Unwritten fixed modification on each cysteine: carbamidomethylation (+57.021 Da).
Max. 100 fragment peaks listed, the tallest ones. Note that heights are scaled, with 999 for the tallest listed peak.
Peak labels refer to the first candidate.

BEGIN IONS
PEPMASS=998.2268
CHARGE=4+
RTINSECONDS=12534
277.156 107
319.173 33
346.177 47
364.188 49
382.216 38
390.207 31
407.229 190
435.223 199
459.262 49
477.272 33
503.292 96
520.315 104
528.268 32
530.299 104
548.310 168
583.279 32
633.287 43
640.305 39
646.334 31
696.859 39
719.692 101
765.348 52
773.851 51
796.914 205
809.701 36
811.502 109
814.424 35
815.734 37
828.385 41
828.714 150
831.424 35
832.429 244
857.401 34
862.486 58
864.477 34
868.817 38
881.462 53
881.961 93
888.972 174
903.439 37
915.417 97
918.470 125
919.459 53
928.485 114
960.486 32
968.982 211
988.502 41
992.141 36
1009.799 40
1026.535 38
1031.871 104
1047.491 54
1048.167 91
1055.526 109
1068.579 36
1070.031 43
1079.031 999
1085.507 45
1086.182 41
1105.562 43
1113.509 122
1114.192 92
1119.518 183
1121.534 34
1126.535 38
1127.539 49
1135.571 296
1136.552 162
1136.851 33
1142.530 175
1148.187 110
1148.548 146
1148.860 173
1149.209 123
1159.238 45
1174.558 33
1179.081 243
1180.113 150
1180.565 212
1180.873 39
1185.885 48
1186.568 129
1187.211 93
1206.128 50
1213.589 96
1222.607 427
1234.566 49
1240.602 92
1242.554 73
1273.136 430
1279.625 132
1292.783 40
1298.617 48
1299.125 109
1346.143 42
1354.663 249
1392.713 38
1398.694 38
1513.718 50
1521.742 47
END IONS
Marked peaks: 319.173 y3, 390.207 y4, 503.292 y5, 831.424 y8, 918.470 y9, 1055.526 y10, 528.268 y10²⁺, 1279.625 y12, 640.305 y12²⁺, 1392.713 y13, 696.859 y13²⁺, 796.914 y15²⁺, 832.429 y16²⁺, 888.972 y17²⁺, 968.982 y18²⁺, 646.334 y18³⁺, 1079.031 y20²⁺, 719.692 y20³⁺, 1135.571 y21²⁺, 1179.081 y22²⁺, 1222.607 y23²⁺, 1273.136 y24²⁺, 1354.663 y25²⁺, 903.439 y25³⁺, 1513.718 y28²⁺, 1047.491 y29³⁺, 1085.507 y30³⁺, 1148.187 y32³⁺, 1185.885 y33³⁺, 435.223 b4, 548.310 b5, 1174.558 y11-H2O, 960.486 y18-NH3²⁺, 988.502 y19-H2O²⁺, 1070.031 y20-H2O²⁺, 1213.589 y23-H2O²⁺, 1346.143 y25-NH3²⁺, 530.299 b5-H2O, 407.229 a4, 520.315 a5, 277.156 int. LY, 346.177 int. SLY-H2O, 364.188 int. SLY, 477.272 int. SLYL
Proposed sequence: ASLYLSTNNGNM[Oxidation]YTSSLYGCLASLLSHHSAQELAGSR
Conf.: firm
Mods: oxidation on M12; Formula: C169H265N49O59S2; Monoisotopic mass: 3988.8684 Da; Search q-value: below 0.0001; Protein: Hydroxymethylglutaryl-CoA synthase, mitochondrial (Hmgcs2, P54869); Protein positions: 370-406; Observed mass: 3988.878 Da

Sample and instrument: Species of origin: Mus musculus. The sample: material: primary hepatocytes; genotype: liver-specific Cluh knockout. Peptides were generated by digestion with trypsin. Instrument: Q Exactive; fragmentation: HCD.